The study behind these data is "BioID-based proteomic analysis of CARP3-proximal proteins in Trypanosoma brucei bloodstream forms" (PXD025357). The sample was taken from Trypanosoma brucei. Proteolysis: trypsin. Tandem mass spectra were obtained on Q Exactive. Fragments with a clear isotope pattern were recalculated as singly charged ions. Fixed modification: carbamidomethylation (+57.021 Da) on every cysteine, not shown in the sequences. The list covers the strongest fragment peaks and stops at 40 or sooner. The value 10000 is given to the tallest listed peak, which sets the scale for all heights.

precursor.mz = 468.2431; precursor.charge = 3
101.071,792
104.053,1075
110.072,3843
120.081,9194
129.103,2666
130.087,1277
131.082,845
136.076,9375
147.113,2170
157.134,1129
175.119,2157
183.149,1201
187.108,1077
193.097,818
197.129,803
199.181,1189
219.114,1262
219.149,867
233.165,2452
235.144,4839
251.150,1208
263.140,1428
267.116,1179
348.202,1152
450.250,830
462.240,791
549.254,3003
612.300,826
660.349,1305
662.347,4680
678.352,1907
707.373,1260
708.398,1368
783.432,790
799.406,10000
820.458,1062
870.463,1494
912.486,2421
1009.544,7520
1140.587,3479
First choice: VYMPLHLSESAR
Posterior probability: 0.99
Lower-ranked matches: none in contention
Chemical formula: C62H99N17O18S
Share of listed intensity explained: 55%
Protein match: Cleavage stimulation factor 50 kDa subunit (Tb10.61.0570, Q387U0)
Measured neutral mass: 1401.707 Da
Order taken from the database: V1-Y2, L7-A11
Annotation: [(104.053, "imm. M"), (110.072, "imm. H"), (136.076, "imm. Y"), (175.119, "y1"), (235.144, "a2"), (251.150, "int LH"), (263.140, "b2"), (348.202, "int PLH"), (662.347, "y6"), (799.406, "y7"), (912.486, "y8"), (1009.544, "y9"), (1140.587, "y10")]